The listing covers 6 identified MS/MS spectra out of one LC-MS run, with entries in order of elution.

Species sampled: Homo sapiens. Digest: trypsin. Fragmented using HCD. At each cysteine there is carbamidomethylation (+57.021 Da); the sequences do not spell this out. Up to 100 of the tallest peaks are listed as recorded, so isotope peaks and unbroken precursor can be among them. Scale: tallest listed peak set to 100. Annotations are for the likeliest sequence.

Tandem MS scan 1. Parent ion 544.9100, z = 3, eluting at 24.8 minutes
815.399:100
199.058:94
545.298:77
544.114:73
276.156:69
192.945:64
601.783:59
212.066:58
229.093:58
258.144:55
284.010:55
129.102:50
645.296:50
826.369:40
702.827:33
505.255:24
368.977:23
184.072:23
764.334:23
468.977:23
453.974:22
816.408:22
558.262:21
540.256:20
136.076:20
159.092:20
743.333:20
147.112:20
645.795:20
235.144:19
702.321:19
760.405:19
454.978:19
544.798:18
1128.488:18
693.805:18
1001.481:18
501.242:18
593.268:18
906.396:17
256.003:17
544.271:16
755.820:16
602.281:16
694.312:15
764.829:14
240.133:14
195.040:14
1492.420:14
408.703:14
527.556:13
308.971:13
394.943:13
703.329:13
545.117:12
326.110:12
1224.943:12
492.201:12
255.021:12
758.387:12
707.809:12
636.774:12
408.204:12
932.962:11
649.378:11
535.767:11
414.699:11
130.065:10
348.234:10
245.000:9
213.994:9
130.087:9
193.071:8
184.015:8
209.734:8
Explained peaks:
129.102 y1-H2O
130.087 y1-NH3
147.112 y1
159.092 immonium W
212.066 b2-NH3
229.093 b2
258.144 y2-H2O
276.156 y2
326.110 b3-NH3
408.204 y8^2+
408.703 y8^2+ iso1
501.242 y9^2+
558.262 y10^2+
593.268 y11-NH3^2+
601.783 y11^2+
602.281 y11^2+ iso1
636.774 y12-NH3^2+
645.296 y12^2+
645.795 y12^2+ iso1
693.805 y13-NH3^2+
694.312 y13-NH3^2+ iso1
702.321 y13^2+
702.827 y13^2+ iso1
703.329 y13^2+ iso2
758.387 y7
815.399 y8
816.408 y8 iso1
1001.481 y9
Rank 1: NNNSSNWGGGRPDEK as its M+1 isotope
How sure: highly likely, 90%
Runners-up: n/a
Calculated monoisotopic mass: 1630.7084 Da
Matched intensity: 45%
Organism: Homo sapiens
Order not fixed by the main ion series: G9-D13

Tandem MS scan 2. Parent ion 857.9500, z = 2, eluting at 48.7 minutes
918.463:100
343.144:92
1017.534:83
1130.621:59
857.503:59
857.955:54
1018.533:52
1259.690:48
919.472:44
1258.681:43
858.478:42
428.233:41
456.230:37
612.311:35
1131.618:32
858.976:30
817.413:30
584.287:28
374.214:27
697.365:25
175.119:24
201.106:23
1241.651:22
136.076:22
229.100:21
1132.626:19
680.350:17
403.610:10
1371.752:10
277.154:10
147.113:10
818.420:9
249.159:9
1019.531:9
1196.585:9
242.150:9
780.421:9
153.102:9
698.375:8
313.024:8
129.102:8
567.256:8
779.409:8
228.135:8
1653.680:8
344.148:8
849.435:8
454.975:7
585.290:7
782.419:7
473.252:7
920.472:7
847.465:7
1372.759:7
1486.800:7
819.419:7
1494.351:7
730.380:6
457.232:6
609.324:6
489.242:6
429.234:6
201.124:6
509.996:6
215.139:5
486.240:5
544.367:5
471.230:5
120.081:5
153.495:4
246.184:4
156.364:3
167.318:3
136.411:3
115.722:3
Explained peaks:
175.119 y1
201.106 a2
201.124 internal VT
228.135 internal NI
229.100 b2
242.150 internal IQ
343.144 b3
344.148 b3 iso1
374.214 y3
428.233 a4
429.234 a4 iso1
456.230 b4
457.232 b4 iso1
471.230 y4-H2O
489.242 y4
567.256 b5-NH3
584.287 b5
585.290 b5 iso1
680.350 b6-NH3
697.365 b6
698.375 b6 iso1
730.380 y6
779.409 b7-NH3
817.413 y7
818.420 y7 iso1
819.419 y7 iso2
918.463 y8
919.472 y8 iso1
920.472 y8 iso2
1017.534 y9
1018.533 y9 iso1
1019.531 y9 iso2
1130.621 y10
1131.618 y10 iso1
1132.626 y10 iso2
1241.651 y11-NH3
1258.681 y11
1259.690 y11 iso1
1371.752 y12
1372.759 y12 iso1
Rank 1: PMNIQLVTSQIDAQR as its M+1 isotope
How sure: highly likely, 90%
Runners-up: n/a
Calculated monoisotopic mass: 1712.8880 Da
Matched intensity: 70%
Organism: Homo sapiens
Order not fixed by the main ion series: P1-M2, Q10-I11, A13-Q14

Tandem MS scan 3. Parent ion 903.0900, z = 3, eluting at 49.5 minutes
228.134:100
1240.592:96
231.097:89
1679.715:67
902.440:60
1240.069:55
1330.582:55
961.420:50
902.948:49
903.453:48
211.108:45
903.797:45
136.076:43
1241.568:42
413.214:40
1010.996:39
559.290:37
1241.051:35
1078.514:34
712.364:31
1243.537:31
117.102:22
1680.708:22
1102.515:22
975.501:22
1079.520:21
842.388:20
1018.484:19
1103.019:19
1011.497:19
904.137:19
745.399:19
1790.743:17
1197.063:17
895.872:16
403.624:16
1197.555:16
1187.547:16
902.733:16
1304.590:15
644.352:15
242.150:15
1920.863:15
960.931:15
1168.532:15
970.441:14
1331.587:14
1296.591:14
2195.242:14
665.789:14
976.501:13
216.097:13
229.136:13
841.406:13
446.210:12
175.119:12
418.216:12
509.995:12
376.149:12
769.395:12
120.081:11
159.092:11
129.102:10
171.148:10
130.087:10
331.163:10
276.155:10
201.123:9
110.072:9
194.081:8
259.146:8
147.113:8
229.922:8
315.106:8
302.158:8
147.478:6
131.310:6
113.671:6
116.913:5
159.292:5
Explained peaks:
110.072 immonium H
129.102 y1-H2O
130.087 y1-NH3
136.076 immonium Y
147.113 y1
211.108 b2-NH3
216.097 internal QS
228.134 b2
229.136 b2 iso1
242.150 internal LQ
276.155 y2
413.214 y3
665.789 y12^2+
712.364 y6
769.395 b8-NH3
841.406 y7
895.872 y16-NH3^2+
960.931 y17^2+
970.441 y8
1102.515 y20^2+
1103.019 y20^2+ iso1
1168.532 y10-H2O
1187.547 y22-H2O^2+
1240.069 y23^2+
1243.537 y11
1330.582 y12
1331.587 y12 iso1
1679.715 y15
1680.708 y15 iso1
1790.743 y16-NH3
1920.863 y17
Rank 1: VQSGMGLILQGYESGSEEEGEIHEK as its M+1 isotope
How sure: highly likely, 90%
Runners-up: n/a
Calculated monoisotopic mass: 2705.2490 Da
Matched intensity: 41%
Organism: Homo sapiens
Order not fixed by the main ion series: V1-Q2, S3-M5, G6-I8, L9-Q10, G11-E13, G15-E17, G20-I22

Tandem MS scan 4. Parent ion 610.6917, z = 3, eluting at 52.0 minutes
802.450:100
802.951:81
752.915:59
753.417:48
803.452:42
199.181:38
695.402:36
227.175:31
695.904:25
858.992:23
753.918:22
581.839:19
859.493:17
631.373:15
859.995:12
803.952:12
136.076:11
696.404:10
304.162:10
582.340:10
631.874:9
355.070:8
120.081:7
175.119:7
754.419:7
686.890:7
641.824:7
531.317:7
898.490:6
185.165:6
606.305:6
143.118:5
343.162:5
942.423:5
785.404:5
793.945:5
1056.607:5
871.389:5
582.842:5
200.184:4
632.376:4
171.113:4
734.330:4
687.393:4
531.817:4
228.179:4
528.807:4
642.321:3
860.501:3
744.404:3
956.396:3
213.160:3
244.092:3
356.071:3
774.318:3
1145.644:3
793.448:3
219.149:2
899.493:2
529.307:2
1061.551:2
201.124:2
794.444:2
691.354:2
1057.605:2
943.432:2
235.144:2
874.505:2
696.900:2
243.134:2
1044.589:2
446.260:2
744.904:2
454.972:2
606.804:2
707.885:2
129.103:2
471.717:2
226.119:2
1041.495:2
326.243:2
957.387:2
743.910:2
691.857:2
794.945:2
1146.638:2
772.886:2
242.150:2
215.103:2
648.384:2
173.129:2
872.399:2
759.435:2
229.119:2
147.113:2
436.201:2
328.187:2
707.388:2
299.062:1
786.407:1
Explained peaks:
120.081 immonium F
143.118 internal GI-CO
171.113 internal GI
173.129 internal VT-CO
175.119 y1
185.165 internal LV-CO
199.181 a2
200.184 a2 iso1
201.124 internal VT
213.160 internal LV
215.103 internal VD
227.175 b2
228.179 b2 iso1
244.092 internal DQ
326.243 b3
328.187 internal LVD
343.162 internal VDQ
446.260 y8^2+
531.317 y10^2+
531.817 y10^2+ iso1
581.839 y11^2+
582.340 y11^2+ iso1
582.842 y11^2+ iso2
631.373 y12^2+
631.874 y12^2+ iso1
632.376 y12^2+ iso2
648.384 y6
686.890 y13-NH3^2+
687.393 y13-NH3^2+ iso1
695.402 y13^2+
695.904 y13^2+ iso1
696.404 y13^2+ iso2
696.900 y13^2+ iso3
743.910 y14-H2O^2+
744.404 y14-NH3^2+
744.904 y14-NH3^2+ iso1
752.915 y14^2+
753.417 y14^2+ iso1
753.918 y14^2+ iso2
754.419 y14^2+ iso3
793.448 y15-H2O^2+
793.945 y15-H2O^2+ iso1
794.444 y15-H2O^2+ iso2
794.945 y15-H2O^2+ iso3
802.450 y15^2+
802.951 y15^2+ iso1
803.452 y15^2+ iso2
803.952 y15^2+ iso3
858.992 y16^2+
859.493 y16^2+ iso1
859.995 y16^2+ iso2
860.501 y16^2+ iso3
1044.589 y10-NH3
1145.644 y11-NH3
1146.638 y11-NH3 iso1
Rank 1: ILVDQVTGISRGVGFIR
How sure: almost certain, 99%
Runners-up: n/a
Calculated monoisotopic mass: 1829.0523 Da
Matched intensity: 84%
Organism: Homo sapiens
Order not fixed by the main ion series: G8-I9, S10-R11, G12-I16

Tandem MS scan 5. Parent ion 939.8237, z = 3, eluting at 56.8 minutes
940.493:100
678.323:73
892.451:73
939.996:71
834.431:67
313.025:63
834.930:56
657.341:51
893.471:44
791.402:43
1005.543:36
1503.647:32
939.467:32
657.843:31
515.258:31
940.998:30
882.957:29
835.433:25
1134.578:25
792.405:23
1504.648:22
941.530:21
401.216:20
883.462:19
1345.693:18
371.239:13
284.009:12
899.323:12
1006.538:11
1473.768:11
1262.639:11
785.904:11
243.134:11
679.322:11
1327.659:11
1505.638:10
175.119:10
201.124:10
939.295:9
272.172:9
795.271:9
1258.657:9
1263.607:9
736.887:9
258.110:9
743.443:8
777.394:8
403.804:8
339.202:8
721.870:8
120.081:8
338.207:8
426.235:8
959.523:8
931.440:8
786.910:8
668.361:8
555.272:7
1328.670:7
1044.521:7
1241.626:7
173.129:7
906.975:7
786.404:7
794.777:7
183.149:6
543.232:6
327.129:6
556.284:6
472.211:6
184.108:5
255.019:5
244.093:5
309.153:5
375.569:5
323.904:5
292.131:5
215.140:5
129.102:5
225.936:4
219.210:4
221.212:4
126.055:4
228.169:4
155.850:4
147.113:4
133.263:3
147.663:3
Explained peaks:
173.129 internal IS-CO
175.119 y1
201.124 internal IS
215.140 a2
243.134 b2
244.093 internal QD
258.110 internal EQ
339.202 internal PLQ
401.216 y3
426.235 internal SPLQ
515.258 y4
678.323 y5
679.322 y5 iso1
721.870 b13^2+
736.887 y12^2+
791.402 y6
792.405 y6 iso1
892.451 y7
906.975 b16^2+
931.440 b8
1005.543 y8
1006.538 y8 iso1
1044.521 b9
1134.578 y9
1241.626 b11-NH3
1258.657 b11
1262.639 y10
1327.659 b12-H2O
1328.670 b12-H2O iso1
1345.693 b12
Rank 1: IEQDTDTKITISPLQELTLYNPER
How sure: almost certain, 99%
Runners-up: n/a
Calculated monoisotopic mass: 2816.4444 Da
Matched intensity: 35%
Organism: Homo sapiens
Order not fixed by the main ion series: I1-E2, Q3-K8, T10-I11, P22-E23

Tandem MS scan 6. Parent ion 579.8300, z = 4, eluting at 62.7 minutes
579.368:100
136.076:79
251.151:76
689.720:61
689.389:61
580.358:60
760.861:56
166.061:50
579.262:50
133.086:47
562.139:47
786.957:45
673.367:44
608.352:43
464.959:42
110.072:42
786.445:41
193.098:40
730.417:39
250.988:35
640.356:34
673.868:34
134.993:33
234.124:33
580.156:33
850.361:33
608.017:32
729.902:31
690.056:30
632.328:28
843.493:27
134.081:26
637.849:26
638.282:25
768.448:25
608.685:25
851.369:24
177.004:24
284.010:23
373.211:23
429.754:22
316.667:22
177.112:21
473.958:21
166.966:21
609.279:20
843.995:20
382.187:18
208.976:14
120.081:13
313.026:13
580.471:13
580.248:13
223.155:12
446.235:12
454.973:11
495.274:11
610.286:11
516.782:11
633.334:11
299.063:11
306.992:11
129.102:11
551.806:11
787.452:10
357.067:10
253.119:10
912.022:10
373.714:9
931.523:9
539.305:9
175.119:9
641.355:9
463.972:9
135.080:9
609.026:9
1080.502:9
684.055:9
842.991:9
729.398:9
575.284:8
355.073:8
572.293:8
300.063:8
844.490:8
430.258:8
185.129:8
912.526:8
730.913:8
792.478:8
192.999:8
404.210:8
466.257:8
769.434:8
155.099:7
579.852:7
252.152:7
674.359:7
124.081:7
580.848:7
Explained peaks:
110.072 immonium H
120.081 immonium F
136.076 immonium Y
175.119 y1
223.155 a2
251.151 b2
252.152 b2 iso1
316.667 b5^2+
373.211 b6^2+
373.714 b6^2+ iso1
382.187 internal HPF
429.754 b7^2+
430.258 b7^2+ iso1
466.257 y8^2+
495.274 b4
516.782 y9^2+
539.305 y5
572.293 y10-H2O^2+
608.017 y16^3+
608.352 internal PFHIL
632.328 b5
633.334 b5 iso1
637.849 y11^2+
640.356 y6
641.355 y6 iso1
673.367 y12^2+
673.868 y12^2+ iso1
689.389 y18^3+
689.720 y18^3+ iso1
690.056 y18^3+ iso2
729.902 y13^2+
768.448 y7
786.445 y14^2+
842.991 y15^2+
931.523 y8
Rank 1: IHPFHILIALETYKTGHGLR
How sure: almost certain, 99%
Runners-up: n/a
Calculated monoisotopic mass: 2315.2903 Da
Matched intensity: 40%
Organism: Homo sapiens
Order not fixed by the main ion series: I1-H2, P3-F4, L10-E11, G16-L19